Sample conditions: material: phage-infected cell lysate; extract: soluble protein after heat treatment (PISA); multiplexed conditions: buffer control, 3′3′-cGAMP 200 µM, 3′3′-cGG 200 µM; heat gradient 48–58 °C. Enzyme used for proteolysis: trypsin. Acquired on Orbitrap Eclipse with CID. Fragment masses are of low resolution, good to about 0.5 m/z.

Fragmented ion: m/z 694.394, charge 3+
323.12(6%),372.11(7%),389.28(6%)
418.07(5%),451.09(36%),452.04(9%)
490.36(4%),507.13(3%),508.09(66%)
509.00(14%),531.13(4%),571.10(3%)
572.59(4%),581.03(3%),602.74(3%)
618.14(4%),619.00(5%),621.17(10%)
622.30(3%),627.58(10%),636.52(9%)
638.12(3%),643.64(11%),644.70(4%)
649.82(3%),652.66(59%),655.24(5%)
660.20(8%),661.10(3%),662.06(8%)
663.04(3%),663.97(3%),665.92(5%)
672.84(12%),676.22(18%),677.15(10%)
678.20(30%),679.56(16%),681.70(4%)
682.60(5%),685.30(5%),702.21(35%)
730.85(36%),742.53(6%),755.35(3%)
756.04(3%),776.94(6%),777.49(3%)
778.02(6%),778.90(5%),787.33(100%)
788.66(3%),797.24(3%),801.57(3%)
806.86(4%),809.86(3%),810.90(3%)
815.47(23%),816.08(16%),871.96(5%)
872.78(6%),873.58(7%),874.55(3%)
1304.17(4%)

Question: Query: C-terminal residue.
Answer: The residue is lysine (K).

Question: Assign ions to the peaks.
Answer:
  451.09 y1
  508.09 y2
  621.17 y3
  678.20 y4
  418.07 b1
  531.13 b2
  660.20 b3
  652.66 b10²⁺
  702.21 b11²⁺
  730.85 b12²⁺
  787.33 b13²⁺
  816.08 b14²⁺
  643.64 b10-H2O²⁺
  452.04 y1 iso1
  509.00 y2 iso1
  622.30 y3 iso1
  661.10 b3 iso1

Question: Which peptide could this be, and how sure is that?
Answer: [+304.2071]-IIEDDGGSNVVGLGK[+304.2071], 0.99

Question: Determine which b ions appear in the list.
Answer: b1, b2, b3, b10, b11, b12, b13 and b14.

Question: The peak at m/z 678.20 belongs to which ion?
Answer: It is y4 at m/z 678.20: the last 4 residues (GLGK), charge 1+.